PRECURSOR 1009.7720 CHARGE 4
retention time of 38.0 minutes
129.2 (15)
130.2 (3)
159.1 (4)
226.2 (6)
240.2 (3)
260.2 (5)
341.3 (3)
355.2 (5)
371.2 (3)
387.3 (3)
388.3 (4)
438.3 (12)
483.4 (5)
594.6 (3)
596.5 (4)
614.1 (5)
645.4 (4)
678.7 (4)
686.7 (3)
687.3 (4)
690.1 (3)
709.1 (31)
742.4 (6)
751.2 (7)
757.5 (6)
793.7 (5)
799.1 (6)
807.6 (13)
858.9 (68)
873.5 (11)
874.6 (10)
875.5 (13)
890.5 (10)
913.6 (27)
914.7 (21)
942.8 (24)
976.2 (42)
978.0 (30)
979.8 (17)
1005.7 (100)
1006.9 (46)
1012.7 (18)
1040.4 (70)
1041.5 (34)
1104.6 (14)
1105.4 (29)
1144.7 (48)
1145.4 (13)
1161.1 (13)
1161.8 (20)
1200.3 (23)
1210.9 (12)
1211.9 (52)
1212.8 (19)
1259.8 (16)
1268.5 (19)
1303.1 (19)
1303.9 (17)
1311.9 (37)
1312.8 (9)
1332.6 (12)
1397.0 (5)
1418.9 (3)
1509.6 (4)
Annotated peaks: {"341.3": "y3", "438.3": "y4", "594.6": "y5", "757.5": "y6", "913.6": "y8", "1012.7": "y9", "1418.9": "y13", "1040.4": "y18++", "1104.6": "y19++", "1161.1": "y20++", "1211.9": "y21++", "1268.5": "y22++", "1332.6": "y23++", "1397.0": "y24++", "1509.6": "y26++", "1303.1": "y33+++", "260.2": "b2", "388.3": "b3", "645.4": "b5", "890.5": "b7", "751.2": "b12++", "807.6": "b13++", "942.8": "b23+++", "1200.3": "b30+++", "129.2": "y1-H2O", "226.2": "y2-H2O", "371.2": "b3-NH3", "873.5": "b21+++ or b7-NH3", "1210.9": "y11 or y31-H2O+++"}
Best match: KMQQENMKPQEQLTLEPYERDHAVVVGVYRPPPK isolated at M+1
Confidence: 0.85
Modifications: none
Chemical formula: C178H284N50O53S2
Monoisotopic mass: 4034.0506 Da
Explained intensity: 38%
Bonds covered: 21 of 33
Source protein: rRNA 2'-O-methyltransferase fibrillarin (Fbl, P35550)
Position in protein: 291-324
Order taken from the database: Q4-E5, N6-M7, P9-Q10, P17-D21, H22-A23, G27-V28, P32-K34

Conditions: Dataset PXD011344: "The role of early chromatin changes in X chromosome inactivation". The sample analysed here came from Mus musculus. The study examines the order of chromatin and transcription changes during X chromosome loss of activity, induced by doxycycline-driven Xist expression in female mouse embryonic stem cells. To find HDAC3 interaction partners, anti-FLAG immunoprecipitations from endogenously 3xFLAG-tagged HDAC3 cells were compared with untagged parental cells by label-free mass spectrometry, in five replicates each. The sample: strain: TX1072 female embryonic stem cell line or derived clone; material: embryonic stem cell nuclear extract; extract: anti-FLAG immunoprecipitation, on-bead digest. The protease used was trypsin. Instrument: Orbitrap Fusion; fragmentation: HCD. Fragment m/z values are accurate only to about 0.5.